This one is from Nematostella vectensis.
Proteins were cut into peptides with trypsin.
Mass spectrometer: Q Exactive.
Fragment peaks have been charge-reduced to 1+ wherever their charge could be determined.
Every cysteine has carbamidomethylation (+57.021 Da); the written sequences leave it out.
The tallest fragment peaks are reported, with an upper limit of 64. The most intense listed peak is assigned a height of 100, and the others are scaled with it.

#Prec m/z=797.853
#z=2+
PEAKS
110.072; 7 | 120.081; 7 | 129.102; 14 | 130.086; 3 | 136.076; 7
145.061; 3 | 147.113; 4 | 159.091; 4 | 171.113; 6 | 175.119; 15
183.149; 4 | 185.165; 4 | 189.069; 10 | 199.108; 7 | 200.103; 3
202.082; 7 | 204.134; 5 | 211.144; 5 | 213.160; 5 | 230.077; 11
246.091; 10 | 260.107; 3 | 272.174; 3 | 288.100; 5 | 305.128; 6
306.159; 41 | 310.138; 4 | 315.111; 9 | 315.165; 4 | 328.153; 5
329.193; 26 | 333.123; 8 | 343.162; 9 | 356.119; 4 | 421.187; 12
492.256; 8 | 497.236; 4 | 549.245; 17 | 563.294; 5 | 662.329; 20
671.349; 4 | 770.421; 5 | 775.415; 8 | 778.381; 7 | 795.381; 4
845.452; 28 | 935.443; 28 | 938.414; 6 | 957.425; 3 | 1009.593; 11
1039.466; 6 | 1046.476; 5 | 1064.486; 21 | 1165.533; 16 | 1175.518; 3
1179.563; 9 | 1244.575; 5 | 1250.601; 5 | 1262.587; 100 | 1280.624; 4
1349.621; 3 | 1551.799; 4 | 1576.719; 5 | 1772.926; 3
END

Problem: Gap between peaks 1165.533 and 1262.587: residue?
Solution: Gap 97.054: proline (P), residue mass 97.053.

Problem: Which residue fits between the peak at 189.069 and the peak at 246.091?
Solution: The peaks are 57.022 apart, matching glycine (G) with residue mass 57.021.

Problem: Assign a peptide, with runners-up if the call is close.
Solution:
* MGGSPTECLLQDMR: almost certain, 99%

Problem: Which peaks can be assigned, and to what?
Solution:
mz,ion
145.061,internal GS
171.113,internal PT-CO
175.119,y1
189.069,b2
199.108,internal PT
202.082,internal GGS
246.091,b3
305.128,a4
306.159,y2
315.111,b4-H2O
333.123,b4
343.162,internal GSPT
421.187,y3
549.245,y4
662.329,y5
775.415,y6
935.443,y7
1064.486,y8
1165.533,y9
1244.575,y10-H2O
1262.587,y10
1349.621,y11

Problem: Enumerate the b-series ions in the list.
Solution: b2, b3 and b4.

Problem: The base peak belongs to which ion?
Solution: m/z: 1262.587 | Ion: y10 | Description: the last 10 residues (PTECLLQDMR), charge 1+